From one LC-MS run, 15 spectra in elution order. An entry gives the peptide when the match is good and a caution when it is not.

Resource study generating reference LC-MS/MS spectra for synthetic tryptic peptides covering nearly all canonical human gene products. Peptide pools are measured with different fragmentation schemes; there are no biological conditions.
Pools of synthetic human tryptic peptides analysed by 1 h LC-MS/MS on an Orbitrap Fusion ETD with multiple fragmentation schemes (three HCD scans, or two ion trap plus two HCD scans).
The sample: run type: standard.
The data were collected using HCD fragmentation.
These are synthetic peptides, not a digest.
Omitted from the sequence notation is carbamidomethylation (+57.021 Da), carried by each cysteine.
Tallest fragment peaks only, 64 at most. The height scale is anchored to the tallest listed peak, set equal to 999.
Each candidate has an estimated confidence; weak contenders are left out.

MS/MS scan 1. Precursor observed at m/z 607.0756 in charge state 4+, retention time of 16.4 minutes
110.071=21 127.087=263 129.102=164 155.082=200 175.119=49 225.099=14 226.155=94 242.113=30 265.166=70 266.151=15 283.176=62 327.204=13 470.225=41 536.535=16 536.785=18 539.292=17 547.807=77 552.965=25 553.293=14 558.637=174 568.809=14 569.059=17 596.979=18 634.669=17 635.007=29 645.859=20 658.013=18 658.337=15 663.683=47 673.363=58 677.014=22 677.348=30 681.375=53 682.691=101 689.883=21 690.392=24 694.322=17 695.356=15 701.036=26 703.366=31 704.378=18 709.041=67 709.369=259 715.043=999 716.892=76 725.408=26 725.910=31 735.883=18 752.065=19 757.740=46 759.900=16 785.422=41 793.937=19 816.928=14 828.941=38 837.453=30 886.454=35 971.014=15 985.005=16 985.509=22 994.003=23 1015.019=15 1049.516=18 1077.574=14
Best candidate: GPKPGSLDSHAAGRPPARPSVSQR
Probability: 99%
Could also be: nothing close
Bond coverage: 13 of 23
Order not shown by the fragments: G1-P2, A12-R14, P15-R18, P19-Q23
Peak labels: 715.043 -> y21+++, 127.087 -> a2, 155.082 -> b2, 558.637 -> y16+++, 682.691 -> y20+++, 226.155 -> internal PK, 547.807 -> y10++, 716.892 -> y14-NH3++, 265.166 -> b3-H2O, 283.176 -> b3, 673.363 -> y6, 681.375 -> y13-NH3++, 175.119 -> y1, 663.683 -> y19+++, 757.740 -> y22+++, 785.422 -> y15-NH3++, 470.225 -> internal PGSLD, 828.941 -> y16-NH3++, 886.454 -> y17-NH3++, 725.910 -> y14++ isotope, 242.113 -> internal PGS, 837.453 -> y16++, 635.007 -> y18+++ isotope, 725.408 -> y14++, 689.883 -> y13++, 110.071 -> imm(H), 645.859 -> y12-NH3++, 793.937 -> y15++, 596.979 -> y17+++, 536.785 -> y21++++ isotope, 634.669 -> y18+++, 539.292 -> y10-NH3++, 536.535 -> y21++++, 1015.019 -> y20-NH3++, 266.151 -> b3-NH3, 225.099 -> internal SH, 1077.574 -> y10-NH3

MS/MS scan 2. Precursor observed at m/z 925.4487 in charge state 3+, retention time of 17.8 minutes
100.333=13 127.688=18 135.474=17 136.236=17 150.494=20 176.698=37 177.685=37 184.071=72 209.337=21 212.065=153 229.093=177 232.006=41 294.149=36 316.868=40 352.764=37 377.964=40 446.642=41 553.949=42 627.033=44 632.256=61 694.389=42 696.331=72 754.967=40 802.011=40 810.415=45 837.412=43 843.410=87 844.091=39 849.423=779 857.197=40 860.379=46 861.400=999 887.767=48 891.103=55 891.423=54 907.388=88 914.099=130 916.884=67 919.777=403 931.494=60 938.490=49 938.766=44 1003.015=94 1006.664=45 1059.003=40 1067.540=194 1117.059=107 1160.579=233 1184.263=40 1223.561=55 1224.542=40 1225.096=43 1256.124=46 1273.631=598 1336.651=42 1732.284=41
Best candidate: NNPESVEENTTEEKNKPSTEEKLK
Probability: 90%
Could also be: nothing close
Bond coverage: 8 of 23
Order not shown by the fragments: N9-K16, P17-K24
Peak labels: 849.423 -> y22+++, 1273.631 -> y22++, 919.777 -> precursor-NH3+++, 1160.579 -> y20++, 1067.540 -> y18++, 229.093 -> b2, 212.065 -> b2-NH3, 1117.059 -> y19++, 1003.015 -> y17++, 931.494 -> y8, 938.490 -> y16++, 1225.096 -> y21++, 1059.003 -> y18-NH3++

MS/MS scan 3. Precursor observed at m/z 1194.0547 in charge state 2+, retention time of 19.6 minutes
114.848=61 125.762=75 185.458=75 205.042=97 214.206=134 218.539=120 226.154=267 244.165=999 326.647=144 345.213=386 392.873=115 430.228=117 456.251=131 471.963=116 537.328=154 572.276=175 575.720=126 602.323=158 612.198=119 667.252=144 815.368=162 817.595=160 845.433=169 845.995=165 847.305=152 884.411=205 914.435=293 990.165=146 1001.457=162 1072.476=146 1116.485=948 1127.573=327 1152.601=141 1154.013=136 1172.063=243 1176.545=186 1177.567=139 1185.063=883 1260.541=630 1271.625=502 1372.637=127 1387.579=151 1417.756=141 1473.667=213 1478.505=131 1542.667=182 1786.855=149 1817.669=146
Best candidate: ANRTEENVSDGSPNAGSVEQTPK
Probability: 90%
Could also be: nothing close
Bond coverage: 10 of 22
Order not shown by the fragments: A1-E5, E6-N7, G11-S12, P13-A15, G16-V18, E19-Q20, P22-K23
Peak labels: 244.165 -> y2, 1116.485 -> b10, 1185.063 -> precursor-H2O++, 1260.541 -> b12, 1271.625 -> y13, 345.213 -> y3, 1127.573 -> y11, 914.435 -> b8, 226.154 -> y2-H2O, 1473.667 -> y15, 884.411 -> b18-H2O++, 1542.667 -> b15, 572.276 -> b5, 845.433 -> y8, 1001.457 -> b9, 815.368 -> b7, 602.323 -> y5, 1072.476 -> b21++, 456.251 -> y4-NH3

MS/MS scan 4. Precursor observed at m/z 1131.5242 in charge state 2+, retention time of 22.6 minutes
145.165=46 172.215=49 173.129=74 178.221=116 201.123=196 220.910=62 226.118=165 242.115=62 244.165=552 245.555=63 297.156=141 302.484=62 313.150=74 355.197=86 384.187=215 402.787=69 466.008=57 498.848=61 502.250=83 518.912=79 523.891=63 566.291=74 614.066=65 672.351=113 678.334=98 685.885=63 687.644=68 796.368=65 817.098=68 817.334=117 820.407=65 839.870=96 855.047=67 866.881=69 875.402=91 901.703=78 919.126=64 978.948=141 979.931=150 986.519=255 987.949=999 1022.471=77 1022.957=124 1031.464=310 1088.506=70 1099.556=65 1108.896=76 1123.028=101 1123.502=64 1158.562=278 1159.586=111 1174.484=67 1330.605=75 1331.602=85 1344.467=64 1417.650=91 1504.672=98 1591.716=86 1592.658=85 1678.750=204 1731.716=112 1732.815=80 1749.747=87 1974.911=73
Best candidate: SLSPGAASSSSGDGDGKEGLEEPK
Probability: 99%
Could also be: nothing close
Bond coverage: 13 of 23
Order not shown by the fragments: S1-L2, P4-A6, G12-D13, G14-D15, G16-E18, G19-L20, P23-K24
Peak labels: 987.949 -> y21++, 244.165 -> y2, 1031.464 -> y22++, 1158.562 -> y11, 986.519 -> y9, 384.187 -> internal PGAAS, 1678.750 -> y17, 201.123 -> b2, 226.118 -> internal PGA, 978.948 -> y21-H2O++, 297.156 -> internal PGAA, 1022.957 -> y22-NH3++, 672.351 -> y6, 1123.028 -> precursor-NH3++, 1504.672 -> y15, 839.870 -> y17++, 875.402 -> y18++, 1417.650 -> y14, 1749.747 -> y18, 355.197 -> y3-H2O, 1591.716 -> y16, 1331.602 -> y13 isotope, 502.250 -> y4, 1022.471 -> y22-H2O++, 1330.605 -> y13, 566.291 -> b7-H2O, 313.150 -> internal SPGA, 173.129 -> a2, 1974.911 -> y21, 866.881 -> y18-NH3++, 796.368 -> y16++, 242.115 -> internal SPG

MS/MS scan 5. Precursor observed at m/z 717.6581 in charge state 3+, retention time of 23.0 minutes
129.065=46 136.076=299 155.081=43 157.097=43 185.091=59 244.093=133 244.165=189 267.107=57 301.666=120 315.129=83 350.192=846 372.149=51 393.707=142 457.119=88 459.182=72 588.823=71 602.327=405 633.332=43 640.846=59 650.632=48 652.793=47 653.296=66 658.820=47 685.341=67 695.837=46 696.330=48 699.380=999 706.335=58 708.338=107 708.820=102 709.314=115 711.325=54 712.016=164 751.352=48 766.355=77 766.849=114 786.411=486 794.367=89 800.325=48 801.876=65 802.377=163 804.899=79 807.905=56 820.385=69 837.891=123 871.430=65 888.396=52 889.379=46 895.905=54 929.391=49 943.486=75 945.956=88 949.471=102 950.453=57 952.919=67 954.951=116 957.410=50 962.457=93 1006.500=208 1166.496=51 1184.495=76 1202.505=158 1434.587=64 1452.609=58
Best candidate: GADAGSSGGTGPTEGYSPPAASTR
Probability: 90%
Could also be: nothing close
Bond coverage: 11 of 23
Order not shown by the fragments: G1-A2, S7-T10, G11-E14, P19-R24
Peak labels: 699.380 -> y7, 350.192 -> y7++, 786.411 -> y8, 602.327 -> y6, 136.076 -> imm(Y), 1006.500 -> y10, 1202.505 -> b15, 393.707 -> y8++, 244.093 -> b3, 837.891 -> y18-H2O++, 301.666 -> y6++, 949.471 -> y9, 794.367 -> y17-H2O++, 315.129 -> b4, 766.355 -> y16-NH3++, 1184.495 -> b15-H2O, 459.182 -> b6, 1434.587 -> b17-H2O, 185.091 -> internal SP, 1452.609 -> b17, 372.149 -> b5, 800.325 -> b11-H2O, 658.820 -> y13-NH3++, 129.065 -> b2, 695.837 -> y14++, 155.081 -> internal GP, 157.097 -> internal SP-CO

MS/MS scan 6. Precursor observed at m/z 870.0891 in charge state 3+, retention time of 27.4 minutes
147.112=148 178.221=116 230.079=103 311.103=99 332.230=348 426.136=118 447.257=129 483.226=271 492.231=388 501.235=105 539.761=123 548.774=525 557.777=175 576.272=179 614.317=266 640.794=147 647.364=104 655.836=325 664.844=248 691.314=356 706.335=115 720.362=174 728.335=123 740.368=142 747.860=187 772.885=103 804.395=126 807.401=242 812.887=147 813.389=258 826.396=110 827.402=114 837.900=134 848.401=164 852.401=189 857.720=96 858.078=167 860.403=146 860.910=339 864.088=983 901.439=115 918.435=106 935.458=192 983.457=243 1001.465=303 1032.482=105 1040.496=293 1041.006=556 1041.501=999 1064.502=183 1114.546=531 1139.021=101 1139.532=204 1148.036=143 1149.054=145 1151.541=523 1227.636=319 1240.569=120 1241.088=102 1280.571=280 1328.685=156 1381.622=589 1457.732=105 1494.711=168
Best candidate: RPSPSSQSSSLLTESEQCSLDGKK
Probability: 99%
Could also be: nothing close
Bond coverage: 14 of 23
Order not shown by the fragments: R1-Q7, S19-L20, G22-K23
Peak labels: 864.088 -> precursor-H2O+++, 1381.622 -> y12, 1114.546 -> b11, 548.774 -> b11-H2O++, 1151.541 -> y10, 492.231 -> b10-H2O++, 691.314 -> y12++, 332.230 -> y3, 655.836 -> b13-H2O++, 1227.636 -> b12, 1001.465 -> b10, 1280.571 -> y11, 614.317 -> b12++, 664.844 -> b13++, 983.457 -> b10-H2O, 807.401 -> y7, 1139.532 -> b21++ isotope, 935.458 -> y8, 747.860 -> y13++, 1064.502 -> y9, 576.272 -> y10++, 557.777 -> b11++, 720.362 -> b14-H2O++, 1494.711 -> y13, 1328.685 -> b13, 147.112 -> y1, 640.794 -> y11++, 740.368 -> b7, 447.257 -> y4, 804.395 -> y14++, 901.439 -> b17++, 827.402 -> b8, 918.435 -> y8-NH3, 1457.732 -> b14, 501.235 -> b10++, 647.364 -> y6, 772.885 -> b15++, 1139.021 -> b21++

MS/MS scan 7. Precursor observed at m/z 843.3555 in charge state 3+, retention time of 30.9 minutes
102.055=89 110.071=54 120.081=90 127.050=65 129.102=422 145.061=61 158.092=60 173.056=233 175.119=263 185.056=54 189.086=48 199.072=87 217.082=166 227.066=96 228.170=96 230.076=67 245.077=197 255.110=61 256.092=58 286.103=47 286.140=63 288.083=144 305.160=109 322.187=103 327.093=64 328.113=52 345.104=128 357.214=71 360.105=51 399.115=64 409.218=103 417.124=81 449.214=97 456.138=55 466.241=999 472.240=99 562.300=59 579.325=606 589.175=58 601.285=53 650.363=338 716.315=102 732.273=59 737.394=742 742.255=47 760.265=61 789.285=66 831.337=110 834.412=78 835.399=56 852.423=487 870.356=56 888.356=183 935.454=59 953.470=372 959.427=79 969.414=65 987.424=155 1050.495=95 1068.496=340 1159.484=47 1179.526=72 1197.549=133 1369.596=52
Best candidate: VKEDEDDGVGDGDEDTDSAIGSFR
Probability: 98%
Could also be: nothing close
Bond coverage: 20 of 23
Order not shown by the fragments: V1-K2, G10-D11, G12-D13
Peak labels: 466.241 -> y4, 737.394 -> y7, 579.325 -> y5, 852.423 -> y8, 953.470 -> y9, 1068.496 -> y10, 650.363 -> y6, 175.119 -> y1, 173.056 -> internal DG, 245.077 -> internal ED, 888.356 -> b8, 217.082 -> internal DT, 987.424 -> b9, 288.083 -> internal DDG, 1197.549 -> y11, 345.104 -> internal GDGD, 831.337 -> b7, 305.160 -> y2-NH3, 322.187 -> y2, 409.218 -> y3, 716.315 -> b6, 472.240 -> b4, 449.214 -> y4-NH3, 227.066 -> internal ED-H2O, 228.170 -> b2, 1050.495 -> y10-H2O, 120.081 -> imm(F), 102.055 -> imm(E), 199.072 -> internal DT-H2O, 417.124 -> internal EDDG, 959.427 -> a9, 834.412 -> y8-H2O, 1179.526 -> y11-H2O, 357.214 -> b3, 230.076 -> internal GDG, 127.050 -> internal GS-H2O, 969.414 -> b9-H2O, 145.061 -> internal GS, 158.092 -> y1-NH3, 935.454 -> y9-H2O, 562.300 -> y5-NH3, 870.356 -> b8-H2O, 835.399 -> y8-NH3, 601.285 -> b5, 1369.596 -> y13, 360.105 -> internal DED, 189.086 -> internal DT-CO, 1159.484 -> b11

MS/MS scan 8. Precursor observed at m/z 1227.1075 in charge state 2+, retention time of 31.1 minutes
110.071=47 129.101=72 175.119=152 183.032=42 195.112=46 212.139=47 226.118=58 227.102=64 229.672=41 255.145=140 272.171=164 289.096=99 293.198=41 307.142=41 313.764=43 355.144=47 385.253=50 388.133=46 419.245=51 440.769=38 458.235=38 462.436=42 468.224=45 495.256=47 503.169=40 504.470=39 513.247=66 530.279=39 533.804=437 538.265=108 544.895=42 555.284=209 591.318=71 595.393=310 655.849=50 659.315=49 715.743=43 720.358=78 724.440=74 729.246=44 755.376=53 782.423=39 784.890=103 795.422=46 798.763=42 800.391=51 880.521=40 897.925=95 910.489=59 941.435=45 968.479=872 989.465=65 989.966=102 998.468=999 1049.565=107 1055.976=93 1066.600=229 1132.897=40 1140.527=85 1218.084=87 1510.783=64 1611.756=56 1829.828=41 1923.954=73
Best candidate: KLCQPQSTGSLLGDPAASSPPGER
Probability: 90%
Could also be: nothing close
Bond coverage: 8 of 23
Order not shown by the fragments: K1-Q4, P5-Q6, S7-L12, G13-D14, P15-A16, A17-S19, P21-E23
Peak labels: 968.479 -> y10, 555.284 -> y5, 175.119 -> y1, 538.265 -> y5-NH3, 989.966 -> b20-NH3++, 897.925 -> b18-NH3++, 1218.084 -> precursor-H2O++, 1140.527 -> y12, 1923.954 -> y20, 513.247 -> b4-NH3, 755.376 -> b6, 800.391 -> y8, 530.279 -> b4, 458.235 -> y4

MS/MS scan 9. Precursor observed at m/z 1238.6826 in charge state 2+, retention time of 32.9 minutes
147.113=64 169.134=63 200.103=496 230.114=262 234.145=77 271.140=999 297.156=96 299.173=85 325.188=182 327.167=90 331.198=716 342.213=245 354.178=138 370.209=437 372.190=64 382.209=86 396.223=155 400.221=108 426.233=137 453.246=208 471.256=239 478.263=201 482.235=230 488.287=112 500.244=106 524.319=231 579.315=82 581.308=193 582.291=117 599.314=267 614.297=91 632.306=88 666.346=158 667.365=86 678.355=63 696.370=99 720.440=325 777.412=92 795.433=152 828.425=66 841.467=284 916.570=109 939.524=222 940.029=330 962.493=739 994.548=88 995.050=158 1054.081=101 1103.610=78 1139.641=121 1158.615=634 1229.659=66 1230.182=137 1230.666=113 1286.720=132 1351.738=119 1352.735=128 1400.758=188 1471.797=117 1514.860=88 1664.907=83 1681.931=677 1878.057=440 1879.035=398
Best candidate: AQAVTQPVPLANKPVPAQSTFPSK
Probability: 99%
Could also be: nothing close
Bond coverage: 18 of 23
Order not shown by the fragments: A1-Q2, P9-L10, P14-V15, P16-Q18
Peak labels: 271.140 -> b3, 962.493 -> y9, 331.198 -> y3, 1681.931 -> y16, 1158.615 -> y11, 200.103 -> b2, 1878.057 -> y18, 370.209 -> b4, 940.029 -> y18++ isotope, 841.467 -> y16++, 599.314 -> b6, 230.114 -> internal TQ, 342.213 -> a4, 471.256 -> b5, 524.319 -> internal PLANK, 939.524 -> y18++, 453.246 -> b5-H2O, 478.263 -> y4, 581.308 -> b6-H2O, 1400.758 -> y13, 325.188 -> internal QPV, 666.346 -> y6, 995.050 -> y19-NH3++, 396.223 -> internal PLAN, 795.433 -> b8, 426.233 -> internal VTQP, 1286.720 -> y12, 1471.797 -> y14, 582.291 -> b6-NH3, 400.221 -> internal QAVT, 1054.081 -> y20++, 696.370 -> b7, 297.156 -> internal PAQ, 327.167 -> internal TQP, 994.548 -> y19-H2O++, 632.306 -> internal PAQSTF, 1514.860 -> b15, 299.173 -> internal QAV, 1664.907 -> y16-NH3, 579.315 -> y5, 1103.610 -> y21++, 234.145 -> y2, 147.113 -> y1, 678.355 -> b7-H2O

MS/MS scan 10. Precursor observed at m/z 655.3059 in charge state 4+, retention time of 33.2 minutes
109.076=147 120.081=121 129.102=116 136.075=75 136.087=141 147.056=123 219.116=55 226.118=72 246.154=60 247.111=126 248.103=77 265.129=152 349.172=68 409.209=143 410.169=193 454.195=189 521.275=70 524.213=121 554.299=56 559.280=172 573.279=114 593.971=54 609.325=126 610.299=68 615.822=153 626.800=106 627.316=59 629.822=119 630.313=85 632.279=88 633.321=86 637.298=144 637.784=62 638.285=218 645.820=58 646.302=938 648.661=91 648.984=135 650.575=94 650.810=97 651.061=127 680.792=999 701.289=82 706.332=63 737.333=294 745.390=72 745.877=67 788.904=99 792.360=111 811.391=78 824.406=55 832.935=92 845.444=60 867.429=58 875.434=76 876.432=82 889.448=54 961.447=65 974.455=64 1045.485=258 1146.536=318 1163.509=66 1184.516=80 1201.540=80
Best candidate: DKEETKDWILPSDYDHAEAEAR
Probability: 60%
Could also be: nothing close
Peak labels: 680.792 -> y12++, 737.333 -> y13++, 454.195 -> y12+++, 651.061 -> precursor-H2O++++ isotope, 629.822 -> b10++, 573.279 -> b9++, 792.360 -> y20+++, 650.810 -> precursor-H2O++++, 136.075 -> imm(Y), 226.118 -> b2-H2O, 706.332 -> y18+++, 246.154 -> y2

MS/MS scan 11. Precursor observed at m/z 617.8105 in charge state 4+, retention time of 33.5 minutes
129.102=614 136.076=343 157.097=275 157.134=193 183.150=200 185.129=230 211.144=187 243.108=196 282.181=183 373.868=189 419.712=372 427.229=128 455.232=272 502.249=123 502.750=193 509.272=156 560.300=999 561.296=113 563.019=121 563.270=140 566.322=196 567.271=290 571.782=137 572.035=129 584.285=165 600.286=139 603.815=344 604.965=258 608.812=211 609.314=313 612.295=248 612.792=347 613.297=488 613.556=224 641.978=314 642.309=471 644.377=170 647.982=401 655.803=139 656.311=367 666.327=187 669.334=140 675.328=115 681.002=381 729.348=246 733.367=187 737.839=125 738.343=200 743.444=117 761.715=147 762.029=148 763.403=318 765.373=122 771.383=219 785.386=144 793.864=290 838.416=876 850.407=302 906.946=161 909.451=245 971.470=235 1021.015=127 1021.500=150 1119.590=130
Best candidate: GVDTVSRSSLEMSPLAPVNSHER
Probability: 90%
Could also be: nothing close
Bond coverage: 8 of 22
Order not shown by the fragments: G1-V2, D3-V5, S6-E11, P14-L15, P17-E22
Peak labels: 560.300 -> y10++, 838.416 -> y7, 129.102 -> a2, 419.712 -> y7++, 603.815 -> y11++, 157.097 -> b2, 455.232 -> y8++, 909.451 -> y8, 613.556 -> precursor-NH3++++, 771.383 -> y21+++, 373.868 -> y10+++, 666.327 -> y18+++, 282.181 -> internal PLA, 785.386 -> b8-NH3, 669.334 -> y12++, 1119.590 -> y10, 765.373 -> b22+++, 675.328 -> b13++

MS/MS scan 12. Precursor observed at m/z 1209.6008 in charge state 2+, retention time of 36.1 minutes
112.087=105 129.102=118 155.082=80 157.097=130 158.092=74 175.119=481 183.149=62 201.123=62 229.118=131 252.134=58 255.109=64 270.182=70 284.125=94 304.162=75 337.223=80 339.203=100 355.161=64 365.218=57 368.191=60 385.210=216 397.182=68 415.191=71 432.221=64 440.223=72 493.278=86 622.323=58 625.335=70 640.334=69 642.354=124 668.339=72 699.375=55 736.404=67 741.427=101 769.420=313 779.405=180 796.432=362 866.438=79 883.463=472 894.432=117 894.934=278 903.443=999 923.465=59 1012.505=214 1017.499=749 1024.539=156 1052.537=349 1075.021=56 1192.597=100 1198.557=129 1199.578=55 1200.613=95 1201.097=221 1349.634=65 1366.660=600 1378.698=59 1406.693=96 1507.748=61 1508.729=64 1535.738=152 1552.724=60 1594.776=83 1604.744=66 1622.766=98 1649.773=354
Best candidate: GVLDLDRPGEPAGEESPGPLQER
Probability: 99%
Could also be: nothing close
Bond coverage: 15 of 22
Order not shown by the fragments: G1-V2, L5-D6, G9-E10, P11-E14, P19-L20
Peak labels: 903.443 -> y17++, 1017.499 -> y19++, 1366.660 -> y13, 175.119 -> y1, 883.463 -> y8, 796.432 -> y7, 1649.773 -> y16, 1052.537 -> b10, 769.420 -> b7, 894.934 -> y17-NH3++, 385.210 -> b4, 1012.505 -> y9, 779.405 -> y7-NH3, 1024.539 -> a10, 1535.738 -> b15, 229.118 -> internal LD, 157.097 -> b2, 642.354 -> y5, 129.102 -> a2, 894.432 -> y17-H2O++, 112.087 -> imm(R-NH3), 741.427 -> a7, 339.203 -> internal PLQ, 1622.766 -> b16, 1406.693 -> b14, 284.125 -> internal PGE, 493.278 -> internal PGPLQ, 1594.776 -> a16, 155.082 -> internal PG, 866.438 -> y8-NH3, 304.162 -> y2, 158.092 -> y1-NH3, 440.223 -> internal RPGE, 415.191 -> y3-NH3, 625.335 -> y5-NH3, 270.182 -> b3, 1604.744 -> b16-H2O, 1349.634 -> y13-NH3, 355.161 -> internal GEPA, 432.221 -> y3, 201.123 -> internal LD-CO, 1507.748 -> a15, 1552.724 -> y15, 1378.698 -> a14, 622.323 -> internal PGPLQE, 252.134 -> internal PGP, 365.218 -> internal PGPL, 1075.021 -> y20++, 699.375 -> y6

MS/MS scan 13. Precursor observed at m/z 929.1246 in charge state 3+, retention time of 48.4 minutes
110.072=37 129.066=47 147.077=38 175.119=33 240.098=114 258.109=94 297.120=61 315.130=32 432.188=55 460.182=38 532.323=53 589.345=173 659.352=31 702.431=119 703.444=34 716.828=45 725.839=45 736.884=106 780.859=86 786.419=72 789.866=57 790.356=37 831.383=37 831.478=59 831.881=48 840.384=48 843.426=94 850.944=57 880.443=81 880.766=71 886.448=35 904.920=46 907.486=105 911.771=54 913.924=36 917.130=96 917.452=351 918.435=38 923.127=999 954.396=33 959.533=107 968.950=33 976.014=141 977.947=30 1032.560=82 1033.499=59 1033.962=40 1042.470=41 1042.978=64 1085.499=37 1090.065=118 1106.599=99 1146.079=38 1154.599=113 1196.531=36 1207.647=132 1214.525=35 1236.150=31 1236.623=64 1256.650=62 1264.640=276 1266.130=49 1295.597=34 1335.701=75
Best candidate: EQGYEDLHLEVHQTFQELGPIFR
Probability: 99%
Could also be: nothing close
Bond coverage: 19 of 22
Order not shown by the fragments: E1-Q2, P20-F22
Peak labels: 923.127 -> precursor-H2O+++, 1264.640 -> y21++, 589.345 -> y5, 976.014 -> y16++, 1207.647 -> y10, 702.431 -> y6, 1090.065 -> y18++, 240.098 -> b2-H2O, 1154.599 -> y19++, 959.533 -> y8, 736.884 -> y12++, 907.486 -> y15++, 1106.599 -> y9, 258.109 -> b2, 843.426 -> y21+++, 780.859 -> b13-H2O++, 1032.560 -> y17++, 1335.701 -> y11, 786.419 -> y13++, 1042.978 -> b17++ isotope, 297.120 -> b3-H2O, 831.478 -> y7, 789.866 -> b13++, 850.944 -> y14++, 532.323 -> y4, 831.881 -> b14-NH3++, 840.384 -> b14++, 904.920 -> b15-H2O++, 716.828 -> b12-H2O++, 725.839 -> b12++, 1042.470 -> b17++, 1033.962 -> b17-NH3++, 460.182 -> b4-H2O, 1146.079 -> y19-NH3++, 831.383 -> b14-H2O++, 1085.499 -> b9, 110.072 -> imm(H), 913.924 -> b15++, 1196.531 -> b10-H2O, 1214.525 -> b10, 1295.597 -> b11-H2O, 968.950 -> b16-H2O++, 175.119 -> y1, 954.396 -> b8-H2O, 315.130 -> b3, 659.352 -> y11-H2O++, 977.947 -> b16++

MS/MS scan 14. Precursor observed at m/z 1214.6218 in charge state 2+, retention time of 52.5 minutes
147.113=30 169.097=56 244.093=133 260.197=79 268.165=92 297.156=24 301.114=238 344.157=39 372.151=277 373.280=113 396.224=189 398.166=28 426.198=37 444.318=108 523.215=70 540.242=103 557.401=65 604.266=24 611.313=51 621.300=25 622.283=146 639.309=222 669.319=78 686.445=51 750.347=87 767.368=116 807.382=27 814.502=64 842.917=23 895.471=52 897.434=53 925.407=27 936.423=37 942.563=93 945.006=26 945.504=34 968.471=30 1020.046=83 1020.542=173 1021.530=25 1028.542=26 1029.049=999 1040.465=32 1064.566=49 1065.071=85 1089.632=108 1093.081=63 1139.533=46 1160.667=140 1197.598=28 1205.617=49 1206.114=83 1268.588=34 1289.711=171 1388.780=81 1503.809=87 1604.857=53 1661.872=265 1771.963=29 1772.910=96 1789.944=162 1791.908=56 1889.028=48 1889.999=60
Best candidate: NEGAPAVQGTDVEAFQQELALLK
Probability: 99%
Could also be: nothing close
Bond coverage: 20 of 22
Order not shown by the fragments: N1-E2, P5-A6
Peak labels: 1029.049 -> y19++, 372.151 -> b4, 1661.872 -> y15, 301.114 -> b3, 639.309 -> b7, 396.224 -> internal PAVQ, 1020.542 -> y19-NH3++, 1289.711 -> y11, 1789.944 -> y16, 622.283 -> b7-NH3, 1160.667 -> y10, 244.093 -> b2, 767.368 -> b8, 373.280 -> y3, 444.318 -> y4, 1089.632 -> y9, 540.242 -> b6, 1772.910 -> y16-NH3, 942.563 -> y8, 268.165 -> internal PAV, 750.347 -> b8-NH3, 1503.809 -> y13, 1065.071 -> y20++ isotope, 1020.046 -> y19-H2O++, 1206.114 -> precursor-NH3++, 1388.780 -> y12, 260.197 -> y2, 523.215 -> b6-NH3, 557.401 -> y5, 814.502 -> y7, 1093.081 -> y21++, 169.097 -> internal AP, 1604.857 -> y14, 895.471 -> y16++, 611.313 -> a7, 686.445 -> y6, 1064.566 -> y20++, 1205.617 -> precursor-H2O++, 1139.533 -> b12, 344.157 -> a4, 945.504 -> y17++ isotope, 1040.465 -> b11, 147.113 -> y1, 945.006 -> y17++, 621.300 -> b7-H2O, 297.156 -> internal GAPA

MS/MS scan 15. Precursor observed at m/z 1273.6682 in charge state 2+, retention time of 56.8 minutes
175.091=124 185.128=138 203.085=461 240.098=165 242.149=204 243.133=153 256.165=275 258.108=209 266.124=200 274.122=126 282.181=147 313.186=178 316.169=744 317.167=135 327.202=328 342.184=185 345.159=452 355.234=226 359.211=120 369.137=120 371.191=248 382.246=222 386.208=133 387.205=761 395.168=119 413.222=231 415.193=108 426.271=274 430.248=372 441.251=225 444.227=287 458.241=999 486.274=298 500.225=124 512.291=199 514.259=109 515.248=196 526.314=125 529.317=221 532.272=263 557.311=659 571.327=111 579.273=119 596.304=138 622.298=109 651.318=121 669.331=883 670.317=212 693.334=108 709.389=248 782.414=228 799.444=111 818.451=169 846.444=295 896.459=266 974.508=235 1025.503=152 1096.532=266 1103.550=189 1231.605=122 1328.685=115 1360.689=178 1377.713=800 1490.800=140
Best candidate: AMLAAVLEQELPALAENLHQEQK
Probability: 99%
Could also be: nothing close
Bond coverage: 14 of 22
Order not shown by the fragments: A1-M2, L7-E8, Q9-E10, P12-L14, Q20-K23
Peak labels: 458.241 -> b5, 669.331 -> y5, 1377.713 -> y12, 387.205 -> b4, 316.169 -> b3, 557.311 -> b6, 203.085 -> b2, 430.248 -> a5, 256.165 -> internal LAA, 896.459 -> y7, 1096.532 -> y9, 532.272 -> y4, 371.191 -> internal LEQ, 782.414 -> y6, 355.234 -> internal LAAV, 529.317 -> a6, 258.108 -> internal EQ, 242.149 -> internal AAV, 266.124 -> internal HQ, 515.248 -> y4-NH3, 1360.689 -> y12-NH3, 240.098 -> internal EQ-H2O, 243.133 -> internal LE, 1025.503 -> y8, 282.181 -> internal LPA, 1490.800 -> y13, 185.128 -> internal LA, 596.304 -> internal PALAEN, 386.208 -> y3-H2O, 175.091 -> a2, 651.318 -> y5-H2O, 359.211 -> a4, 395.168 -> internal HQE, 799.444 -> b8, 514.259 -> y4-H2O